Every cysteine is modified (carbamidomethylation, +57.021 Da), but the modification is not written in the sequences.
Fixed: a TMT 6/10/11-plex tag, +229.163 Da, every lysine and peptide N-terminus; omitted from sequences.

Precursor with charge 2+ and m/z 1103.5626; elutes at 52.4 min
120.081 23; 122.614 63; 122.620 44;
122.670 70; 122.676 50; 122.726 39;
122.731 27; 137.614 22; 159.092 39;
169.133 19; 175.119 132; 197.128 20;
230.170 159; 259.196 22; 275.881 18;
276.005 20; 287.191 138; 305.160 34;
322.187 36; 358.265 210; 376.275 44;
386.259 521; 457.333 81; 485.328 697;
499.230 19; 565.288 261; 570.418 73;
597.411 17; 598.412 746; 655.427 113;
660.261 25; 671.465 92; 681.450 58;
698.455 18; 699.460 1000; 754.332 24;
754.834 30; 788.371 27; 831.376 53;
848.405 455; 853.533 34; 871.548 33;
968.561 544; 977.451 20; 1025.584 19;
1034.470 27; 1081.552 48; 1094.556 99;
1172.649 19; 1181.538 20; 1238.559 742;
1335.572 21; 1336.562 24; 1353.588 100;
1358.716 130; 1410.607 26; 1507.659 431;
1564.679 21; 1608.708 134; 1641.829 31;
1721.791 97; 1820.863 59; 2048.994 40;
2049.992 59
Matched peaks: [(120.081, "F immonium"), (159.092, "W immonium"), (175.119, "y1"), (230.170, "tag ion"), (259.196, "a1"), (287.191, "b1"), (305.160, "y2-NH3"), (322.187, "y2"), (358.265, "a2"), (386.259, "b2"), (457.333, "a3"), (485.328, "b3"), (565.288, "y4"), (570.418, "a4"), (598.412, "b4"), (671.465, "a5"), (681.450, "b5-H2O"), (699.460, "b5"), (754.332, "y14^2"), (754.834, "y14^2+i"), (831.376, "y7-NH3"), (848.405, "y7"), (853.533, "b7"), (968.561, "b8"), (977.451, "y8"), (1025.584, "b9"), (1034.470, "y9"), (1094.556, "precursor-H2O^2"), (1172.649, "b10"), (1181.538, "y10"), (1238.559, "y11"), (1335.572, "y12-H2O"), (1336.562, "y12-NH3"), (1353.588, "y12"), (1358.716, "b12"), (1410.607, "y13"), (1507.659, "y14"), (1608.708, "y15"), (1641.829, "b15"), (1721.791, "y16"), (1820.863, "y17")]
Putative peptide: GVVLTPGN(deam)GFGEPGEGWFR
Match confidence: very strong, 99%
Mods: deamidation on N8
Calculated monoisotopic mass: 2205.1058 Da
Precursor error: +2.2 ppm
Share of listed intensity explained: 90%
Cleavages seen: 15 of 18
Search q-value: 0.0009
Source protein: Aminotransferase (DQK91_06245, A0A6P1ZI72)

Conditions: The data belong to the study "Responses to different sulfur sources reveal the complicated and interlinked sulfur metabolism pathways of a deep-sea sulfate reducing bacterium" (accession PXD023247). The sample was taken from Oceanidesulfovibrio marinus. The sample: run type: fraction series; strain: CS1; material: cells. Protein digestion was performed with trypsin. Acquired on Q Exactive Plus with HCD.